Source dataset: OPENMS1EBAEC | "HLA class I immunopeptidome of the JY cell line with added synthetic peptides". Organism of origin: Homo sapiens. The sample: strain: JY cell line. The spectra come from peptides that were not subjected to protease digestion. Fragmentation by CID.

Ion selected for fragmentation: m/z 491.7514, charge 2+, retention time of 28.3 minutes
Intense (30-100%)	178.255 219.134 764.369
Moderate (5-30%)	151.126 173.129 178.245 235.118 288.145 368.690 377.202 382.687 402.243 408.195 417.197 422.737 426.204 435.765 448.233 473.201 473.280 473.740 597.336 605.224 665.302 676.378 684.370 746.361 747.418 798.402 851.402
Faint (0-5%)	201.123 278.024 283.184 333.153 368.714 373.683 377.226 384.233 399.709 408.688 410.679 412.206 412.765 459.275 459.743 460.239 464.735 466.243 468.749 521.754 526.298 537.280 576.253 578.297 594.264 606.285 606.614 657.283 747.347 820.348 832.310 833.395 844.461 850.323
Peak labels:
m/z 201.123: y2-H2O
m/z 219.134: y2
m/z 333.153: b7^2
m/z 373.683: b8-H2O^2
m/z 382.687: b8^2
m/z 399.709: y8^2
m/z 417.197: b9-H2O^2
m/z 426.204: b9^2
m/z 448.233: y9^2
m/z 526.298: y5
m/z 576.253: b6-H2O
m/z 594.264: b6
m/z 597.336: y6
m/z 665.302: b7
m/z 684.370: y7
m/z 746.361: b8-H2O
m/z 747.347: b8-NH3
m/z 764.369: b8
m/z 833.395: b9-H2O
m/z 851.402: b9
Proposed peptide: SPNSAHAVSL
Confidence: 99%
Modifications: none
Formula: C41H67N13O15
Mass error: +0.3 ppm
Intensity explained: 46%
Cleavages seen: 9 of 9
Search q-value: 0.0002
Order taken from the database: none